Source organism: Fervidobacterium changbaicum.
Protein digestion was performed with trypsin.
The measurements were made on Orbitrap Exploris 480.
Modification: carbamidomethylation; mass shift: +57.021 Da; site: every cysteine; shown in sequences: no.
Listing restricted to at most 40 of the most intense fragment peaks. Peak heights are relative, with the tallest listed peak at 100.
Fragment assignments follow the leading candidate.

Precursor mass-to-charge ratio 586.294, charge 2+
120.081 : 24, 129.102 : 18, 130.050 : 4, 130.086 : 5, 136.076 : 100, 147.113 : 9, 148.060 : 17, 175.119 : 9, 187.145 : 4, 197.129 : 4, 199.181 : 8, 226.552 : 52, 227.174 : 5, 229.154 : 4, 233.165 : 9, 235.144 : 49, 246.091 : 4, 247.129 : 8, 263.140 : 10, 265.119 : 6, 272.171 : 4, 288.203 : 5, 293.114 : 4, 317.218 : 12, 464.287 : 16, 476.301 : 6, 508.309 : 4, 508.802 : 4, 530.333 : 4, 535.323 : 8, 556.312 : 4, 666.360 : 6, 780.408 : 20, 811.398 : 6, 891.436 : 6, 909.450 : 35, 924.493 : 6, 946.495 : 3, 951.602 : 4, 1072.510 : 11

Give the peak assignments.
  147.113 y1
  317.218 y3
  464.287 y4
  535.323 y5
  666.360 y6
  780.408 y7
  909.450 y8
  1072.510 y9
  263.140 b2
  129.102 y1-18
  130.086 y1-17
  891.436 y8-18
  235.144 a2
  246.091 internal-NM
  265.119 internal-YE-28
  293.114 internal-YE
  120.081 immonium F
  136.076 immonium Y

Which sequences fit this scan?
VYENMAFGLK, firm, 99%

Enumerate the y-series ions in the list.
y1, y3, y4, y5, y6, y7, y8 and y9.

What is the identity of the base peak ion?
The annotation at m/z 136.076 is immonium Y, which stands for the immonium ion of tyrosine.

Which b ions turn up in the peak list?
b2.

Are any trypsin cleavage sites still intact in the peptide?
No missed cleavages.